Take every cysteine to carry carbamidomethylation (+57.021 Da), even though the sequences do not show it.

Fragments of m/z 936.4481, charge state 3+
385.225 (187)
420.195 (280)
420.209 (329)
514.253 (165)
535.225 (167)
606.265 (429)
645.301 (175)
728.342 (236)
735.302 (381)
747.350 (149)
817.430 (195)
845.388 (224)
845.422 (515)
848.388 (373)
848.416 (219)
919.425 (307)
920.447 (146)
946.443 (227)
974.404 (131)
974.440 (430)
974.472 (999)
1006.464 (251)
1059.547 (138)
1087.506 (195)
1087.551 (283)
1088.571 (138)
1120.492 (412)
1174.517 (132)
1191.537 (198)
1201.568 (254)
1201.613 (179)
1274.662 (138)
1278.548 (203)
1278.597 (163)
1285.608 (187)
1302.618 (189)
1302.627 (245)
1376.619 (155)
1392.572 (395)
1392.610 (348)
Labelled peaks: 420.209: y3 +NMR | 535.225: y4 +D | 606.265: y5 +A | 735.302: y6 +E | 848.388: y7 +L | 919.425: y8 +A | 1006.464: y9 +S | 1120.492: y10 +N | 1191.537: y11 +A | 1278.597: y12 +S | 1392.610: y13 +N | 385.225: b3 +RID | 514.253: b4 +E | 645.301: b5 +M | 845.422: b7 +TV | 974.472: b8 +E | 1087.551: b9 +I | 1201.568: b10 +N | 1302.627: b11 +T | 1174.517: y11-NH3 | 728.342: b6-H2O | 1285.608: b11-NH3 | 1059.547: a9
Proposed peptide: RIDEMTVEINTLNSANSALEADNMR
P(correct): 99%
Close rivals: none found
Calculated monoisotopic mass: 2806.3226 Da
Error: -0.0 ppm
Matched intensity: 66%
Bonds covered: 19 of 24
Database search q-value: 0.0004
Observed mass: 2806.322 Da

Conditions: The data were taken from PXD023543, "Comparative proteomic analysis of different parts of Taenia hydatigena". Organism of origin: Taenia hydatigena. Protein cleavage by trypsin. The instrument was TripleTOF 5600.